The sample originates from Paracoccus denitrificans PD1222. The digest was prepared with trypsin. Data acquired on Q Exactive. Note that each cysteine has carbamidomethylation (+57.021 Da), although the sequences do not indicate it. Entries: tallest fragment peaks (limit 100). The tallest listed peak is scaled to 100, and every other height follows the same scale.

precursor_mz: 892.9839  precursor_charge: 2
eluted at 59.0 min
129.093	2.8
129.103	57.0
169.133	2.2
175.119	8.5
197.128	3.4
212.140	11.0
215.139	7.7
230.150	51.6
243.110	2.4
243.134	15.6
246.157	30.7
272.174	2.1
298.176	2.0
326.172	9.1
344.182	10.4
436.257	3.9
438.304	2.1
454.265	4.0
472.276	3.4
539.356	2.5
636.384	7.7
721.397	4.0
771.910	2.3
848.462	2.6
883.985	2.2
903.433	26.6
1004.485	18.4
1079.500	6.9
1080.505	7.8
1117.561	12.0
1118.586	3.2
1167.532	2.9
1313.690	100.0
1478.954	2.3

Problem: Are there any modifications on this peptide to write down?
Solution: Nope.

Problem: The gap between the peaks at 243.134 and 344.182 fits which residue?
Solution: The observed gap, 101.048, agrees with the residue mass of threonine (T), 101.048.

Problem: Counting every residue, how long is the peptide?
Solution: The peptide is 17 residues long.

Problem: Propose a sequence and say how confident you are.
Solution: ELTKPVLTPATAMADAR
Reliability: almost certain, 99%
Also possible: nothing close

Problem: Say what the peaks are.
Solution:
169.133 → PV-CO internal
175.119 → y1
197.128 → PV internal
212.140 → TK-H2O internal
215.139 → a2
230.150 → TK internal
243.134 → b2
246.157 → y2
326.172 → b3-H2O
344.182 → b3
454.265 → b4-H2O
472.276 → b4
721.397 → y14 2+
883.985 → prec-H2O 2+
903.433 → y9
1004.485 → y10
1117.561 → y11
1313.690 → y13

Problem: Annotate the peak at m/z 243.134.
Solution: It is b2 at m/z 243.134: the first 2 residues (EL), charge 1+.

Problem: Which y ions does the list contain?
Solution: y1, y2, y9, y10, y11, y13 and y14.

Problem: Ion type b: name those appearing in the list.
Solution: b2, b3 and b4.

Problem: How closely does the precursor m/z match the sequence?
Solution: The expected m/z is 892.9824, making the error +1.7 ppm.